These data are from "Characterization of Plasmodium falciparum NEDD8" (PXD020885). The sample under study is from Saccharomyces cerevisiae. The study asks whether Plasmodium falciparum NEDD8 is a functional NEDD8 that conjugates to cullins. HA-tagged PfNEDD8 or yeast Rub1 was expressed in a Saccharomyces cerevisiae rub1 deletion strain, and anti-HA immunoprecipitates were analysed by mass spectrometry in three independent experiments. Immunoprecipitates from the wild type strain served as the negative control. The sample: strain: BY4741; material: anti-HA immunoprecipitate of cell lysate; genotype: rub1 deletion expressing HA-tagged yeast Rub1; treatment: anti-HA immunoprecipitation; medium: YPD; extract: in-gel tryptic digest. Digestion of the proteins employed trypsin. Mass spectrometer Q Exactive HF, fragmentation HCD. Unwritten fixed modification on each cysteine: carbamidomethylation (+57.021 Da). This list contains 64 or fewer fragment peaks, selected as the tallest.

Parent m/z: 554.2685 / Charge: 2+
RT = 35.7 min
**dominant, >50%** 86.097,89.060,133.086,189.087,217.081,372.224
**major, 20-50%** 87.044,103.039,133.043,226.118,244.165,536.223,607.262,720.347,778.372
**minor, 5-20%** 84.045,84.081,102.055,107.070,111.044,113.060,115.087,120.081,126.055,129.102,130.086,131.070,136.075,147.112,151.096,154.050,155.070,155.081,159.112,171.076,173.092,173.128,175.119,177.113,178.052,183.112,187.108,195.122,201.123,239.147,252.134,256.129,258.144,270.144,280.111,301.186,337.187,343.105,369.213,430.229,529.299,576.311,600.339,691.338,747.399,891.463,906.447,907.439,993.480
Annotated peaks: y1 (147.112), y3 (372.224), y5 (576.311), y6 (691.338), y7 (778.372), y8 (891.463), b2 (217.081), y1-H2O (129.102), y1-NH3 (130.086), y2-NH3 (258.144), a2 (189.087), imm(E-H2O) (84.045), imm(K-NH3) (84.081), imm(L/I) (86.097), imm(E) (102.055), imm(F) (120.081)
Assignment: SELSDGFPQK
Estimated probability: 99%
Precursor mass error: -1.8 ppm; Share of listed intensity explained: 37%; Backbone bonds with an ion: 6 of 9; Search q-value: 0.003; Protein match: E3 ubiquitin-protein ligase linker protein MMS1 (MMS1, Q06211); Protein's organism: Saccharomyces cerevisiae; Measured neutral mass: 1106.522 Da; Order not shown by the fragments: S1-E2, G6-F7, P8-Q9